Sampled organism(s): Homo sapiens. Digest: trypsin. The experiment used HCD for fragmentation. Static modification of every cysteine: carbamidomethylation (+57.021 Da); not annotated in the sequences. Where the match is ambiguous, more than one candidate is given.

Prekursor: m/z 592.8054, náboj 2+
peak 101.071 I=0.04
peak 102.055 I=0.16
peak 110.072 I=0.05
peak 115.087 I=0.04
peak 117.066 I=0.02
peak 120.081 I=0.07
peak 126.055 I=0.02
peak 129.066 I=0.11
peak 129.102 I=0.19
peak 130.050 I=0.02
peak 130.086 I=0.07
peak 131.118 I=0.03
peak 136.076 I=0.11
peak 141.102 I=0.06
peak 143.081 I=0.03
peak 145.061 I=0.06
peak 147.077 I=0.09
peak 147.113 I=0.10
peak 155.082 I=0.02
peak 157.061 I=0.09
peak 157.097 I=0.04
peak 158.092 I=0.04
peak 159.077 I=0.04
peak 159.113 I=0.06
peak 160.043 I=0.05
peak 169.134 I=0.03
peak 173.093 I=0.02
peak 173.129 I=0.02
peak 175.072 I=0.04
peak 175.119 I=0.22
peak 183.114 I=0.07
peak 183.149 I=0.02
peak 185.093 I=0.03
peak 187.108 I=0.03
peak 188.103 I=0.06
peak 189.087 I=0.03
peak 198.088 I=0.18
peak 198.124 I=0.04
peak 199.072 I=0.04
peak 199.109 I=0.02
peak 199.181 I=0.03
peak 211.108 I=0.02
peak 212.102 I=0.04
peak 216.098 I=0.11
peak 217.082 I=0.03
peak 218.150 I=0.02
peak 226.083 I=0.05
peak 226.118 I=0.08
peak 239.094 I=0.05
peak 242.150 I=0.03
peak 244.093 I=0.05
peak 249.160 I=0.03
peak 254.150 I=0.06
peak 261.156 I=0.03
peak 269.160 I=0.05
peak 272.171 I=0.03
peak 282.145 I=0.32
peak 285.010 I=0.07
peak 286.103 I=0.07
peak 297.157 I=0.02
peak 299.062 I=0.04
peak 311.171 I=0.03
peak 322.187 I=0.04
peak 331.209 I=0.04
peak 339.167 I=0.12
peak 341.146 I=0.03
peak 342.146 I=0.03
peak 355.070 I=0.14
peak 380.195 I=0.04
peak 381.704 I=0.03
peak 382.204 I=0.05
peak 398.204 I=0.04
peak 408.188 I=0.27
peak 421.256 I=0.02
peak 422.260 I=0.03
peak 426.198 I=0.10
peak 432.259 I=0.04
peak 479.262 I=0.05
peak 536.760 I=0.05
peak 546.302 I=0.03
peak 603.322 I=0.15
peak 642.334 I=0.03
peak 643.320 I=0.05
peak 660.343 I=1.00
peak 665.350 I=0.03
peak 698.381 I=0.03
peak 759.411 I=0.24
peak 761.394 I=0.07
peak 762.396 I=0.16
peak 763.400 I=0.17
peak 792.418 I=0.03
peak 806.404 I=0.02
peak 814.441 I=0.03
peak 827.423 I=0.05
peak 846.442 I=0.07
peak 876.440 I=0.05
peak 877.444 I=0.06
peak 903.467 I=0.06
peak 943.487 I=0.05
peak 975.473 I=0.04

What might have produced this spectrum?
(pyro)-QVAGSVGGNTGVR, high

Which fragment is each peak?
101.071 -> Q immonium, 117.066 -> GS-CO internal, 129.066 -> AG internal, 129.102 -> VG-CO internal, 145.061 -> GS internal, 157.097 -> VG internal, 158.092 -> y1-NH3, 159.077 -> TG internal, 159.113 -> SV-CO internal, 175.119 -> y1, 183.114 -> a2, 187.108 -> SV internal, 188.103 -> NT-CO internal, 198.088 -> NT-H2O internal, 211.108 -> b2, 216.098 -> NT internal, 254.150 -> a3, 282.145 -> b3, 311.171 -> a4, 331.209 -> y3, 339.167 -> b4, 398.204 -> a5, 408.188 -> b5-H2O, 426.198 -> b5, 432.259 -> y4, 546.302 -> y5, 603.322 -> y6, 642.334 -> y7-H2O, 643.320 -> y7-NH3, 660.343 -> y7, 759.411 -> y8, 846.442 -> y9, 903.467 -> y10